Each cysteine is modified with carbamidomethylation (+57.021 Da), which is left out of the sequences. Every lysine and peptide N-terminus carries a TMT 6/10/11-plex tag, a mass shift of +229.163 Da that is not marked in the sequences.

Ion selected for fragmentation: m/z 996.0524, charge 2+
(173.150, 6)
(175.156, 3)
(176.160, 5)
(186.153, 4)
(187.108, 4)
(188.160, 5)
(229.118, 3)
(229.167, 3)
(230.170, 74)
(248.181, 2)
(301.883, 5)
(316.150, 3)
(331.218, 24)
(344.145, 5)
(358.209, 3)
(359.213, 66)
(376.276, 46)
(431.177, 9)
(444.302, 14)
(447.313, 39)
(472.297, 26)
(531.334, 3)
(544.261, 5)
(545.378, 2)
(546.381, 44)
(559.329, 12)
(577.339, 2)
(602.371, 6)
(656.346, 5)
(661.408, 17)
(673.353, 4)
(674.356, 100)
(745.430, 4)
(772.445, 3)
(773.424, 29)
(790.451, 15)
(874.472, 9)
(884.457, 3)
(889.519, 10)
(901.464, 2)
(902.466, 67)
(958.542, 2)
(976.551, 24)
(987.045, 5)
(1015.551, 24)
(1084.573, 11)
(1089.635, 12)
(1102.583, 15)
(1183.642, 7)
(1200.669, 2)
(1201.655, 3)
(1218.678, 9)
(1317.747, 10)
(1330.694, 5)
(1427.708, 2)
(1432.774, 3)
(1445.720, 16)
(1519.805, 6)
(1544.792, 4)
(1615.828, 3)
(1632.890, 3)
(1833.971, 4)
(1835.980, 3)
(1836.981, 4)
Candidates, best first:
1. EISDVEISVEDVAK (confidence 0.99)
Chemical formula: C81[13C]8H149N17[15N]2O31
Calculated mass: 1990.0876 Da
Bond coverage: 13 of 13
Neutral mass: 1990.090 Da
Residues whose order the peaks leave open: none
Labelled peaks:
(173.150, 6) <n/a>
(175.156, 3) <n/a>
(176.160, 5) <n/a>
(186.153, 4) <n/a>
(187.108, 4) <int(SV)>
(188.160, 5) <n/a>
(229.118, 3) <int(VE)>
(229.167, 3) <n/a>
(230.170, 74) <cleaved tag>
(248.181, 2) <n/a>
(301.883, 5) <n/a>
(316.150, 3) <int(ISD)>
(331.218, 24) <a1>
(344.145, 5) <int(DVE)>
(358.209, 3) <n/a>
(359.213, 66) <b1>
(376.276, 46) <y1>
(431.177, 9) <int(SDVE)>
(444.302, 14) <a2>
(447.313, 39) <y2>
(472.297, 26) <b2>
(531.334, 3) <a3>
(544.261, 5) <n/a>
(545.378, 2) <n/a>
(546.381, 44) <y3>
(559.329, 12) <b3>
(577.339, 2) <n/a>
(602.371, 6) <n/a>
(656.346, 5) <b4-H2O>
(661.408, 17) <y4>
(673.353, 4) <n/a>
(674.356, 100) <b4>
(745.430, 4) <a5>
(772.445, 3) <y5-H2O>
(773.424, 29) <b5>
(790.451, 15) <y5>
(874.472, 9) <a6>
(884.457, 3) <b6-H2O>
(889.519, 10) <y6>
(901.464, 2) <n/a>
(902.466, 67) <b6>
(958.542, 2) <y7-H2O>
(976.551, 24) <y7>
(987.045, 5) <p-H2O^2>
(1015.551, 24) <b7>
(1084.573, 11) <b8-H2O>
(1089.635, 12) <y8>
(1102.583, 15) <b8>
(1183.642, 7) <b9-H2O>
(1200.669, 2) <y9-H2O>
(1201.655, 3) <b9>
(1218.678, 9) <y9>
(1317.747, 10) <y10>
(1330.694, 5) <b10>
(1427.708, 2) <b11-H2O>
(1432.774, 3) <y11>
(1445.720, 16) <b11>
(1519.805, 6) <y12>
(1544.792, 4) <b12>
(1615.828, 3) <b13>
(1632.890, 3) <y13>
(1833.971, 4) <n/a>
(1835.980, 3) <n/a>
(1836.981, 4) <n/a>

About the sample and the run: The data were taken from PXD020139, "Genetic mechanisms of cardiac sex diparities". This one is from Mus musculus. Experimental condition: material: heart; mixed conditions: sexes and strains or genotypes in one TMT set; fraction: 3. Cleaved with trypsin. Note that the data were acquired on Q Exactive HF with HCD fragmentation.